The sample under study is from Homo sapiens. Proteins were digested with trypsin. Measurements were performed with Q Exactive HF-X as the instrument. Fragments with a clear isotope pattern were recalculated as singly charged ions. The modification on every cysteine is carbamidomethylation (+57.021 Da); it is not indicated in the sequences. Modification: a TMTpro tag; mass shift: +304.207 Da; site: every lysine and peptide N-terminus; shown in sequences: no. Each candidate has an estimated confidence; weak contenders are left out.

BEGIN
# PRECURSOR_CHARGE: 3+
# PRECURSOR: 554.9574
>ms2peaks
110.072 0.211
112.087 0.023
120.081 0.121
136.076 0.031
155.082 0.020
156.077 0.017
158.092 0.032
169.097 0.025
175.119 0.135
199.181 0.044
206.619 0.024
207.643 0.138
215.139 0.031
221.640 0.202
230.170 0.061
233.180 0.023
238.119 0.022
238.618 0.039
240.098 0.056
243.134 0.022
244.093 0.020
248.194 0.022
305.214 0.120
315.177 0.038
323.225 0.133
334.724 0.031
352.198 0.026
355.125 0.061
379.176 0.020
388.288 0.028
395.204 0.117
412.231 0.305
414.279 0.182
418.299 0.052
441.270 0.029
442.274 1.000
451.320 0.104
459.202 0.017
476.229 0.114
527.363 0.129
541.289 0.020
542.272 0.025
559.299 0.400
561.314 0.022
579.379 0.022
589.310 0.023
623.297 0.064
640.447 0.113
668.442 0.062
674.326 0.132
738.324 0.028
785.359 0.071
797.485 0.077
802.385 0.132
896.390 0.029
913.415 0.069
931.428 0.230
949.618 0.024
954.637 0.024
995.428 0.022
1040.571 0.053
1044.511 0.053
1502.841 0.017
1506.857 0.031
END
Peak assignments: 110.072: imm(H); 112.087: imm(R-NH3); 120.081: imm(F); 155.082: internal PG; 158.092: y1-NH3; 175.119: y1; 206.619: y4-CH4SO++; 215.139: internal IE-CO; 221.640: b1++; 238.618: y4++; 243.134: internal IE; 244.093: internal QD; 305.214: cleaved tag; 315.177: y3-CH4SO; 334.724: b3++; 379.176: y3; 412.231: y4-CH4SO; 414.279: a1; 442.274: b1; 459.202: y4-NH3; 476.229: y4; 527.363: a2; 559.299: y5-CH4SO; 623.297: y5; 640.447: a3; 668.442: b3; 674.326: y6-CH4SO; 738.324: y6; 797.485: b4; 802.385: y7-CH4SO; 931.428: y8-CH4SO; 995.428: y8; 1040.571: b6; 1044.511: y9-CH4SO
Rank 1: HLIEQDFPGM[Oxidation]R [0.99]
Theoretical neutral mass: 1661.8520 Da | Share of listed intensity explained: 75% | Cleavages seen: 8 of 10 | Species: Homo sapiens | Order not fixed by the main ion series: G9-M10